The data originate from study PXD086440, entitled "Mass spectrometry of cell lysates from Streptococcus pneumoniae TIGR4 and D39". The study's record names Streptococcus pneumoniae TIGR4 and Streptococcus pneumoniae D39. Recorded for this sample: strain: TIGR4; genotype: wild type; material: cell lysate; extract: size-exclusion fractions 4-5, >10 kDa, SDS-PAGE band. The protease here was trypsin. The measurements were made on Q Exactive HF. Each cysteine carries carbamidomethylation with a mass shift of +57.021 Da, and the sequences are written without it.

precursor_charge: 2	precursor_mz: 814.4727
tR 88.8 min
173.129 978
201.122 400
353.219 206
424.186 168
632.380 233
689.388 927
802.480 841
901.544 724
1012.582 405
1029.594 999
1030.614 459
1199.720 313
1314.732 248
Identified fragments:
1029.594: y10
173.129: a2
689.388: y7
802.480: y8
901.544: y9
1012.582: y10-NH3
201.122: b2
1199.720: y12
1314.732: y13
632.380: y6
Top hit: TVLDGIQVIGSLVGTR (99%)
Modified residues: none; Chemical formula: C71H126N20O23; Monoisotopic mass: 1626.9305 Da; Precursor error: +0.2 ppm; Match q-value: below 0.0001; From protein: Alcohol dehydrogenase (SPD_0265, A0A0H2ZPZ1); Position in protein: 275-290; Organism: Streptococcus pneumoniae; Observed mass: 1626.931 Da; Residues whose order the peaks leave open: T1-V2, G5-I6, S11-R16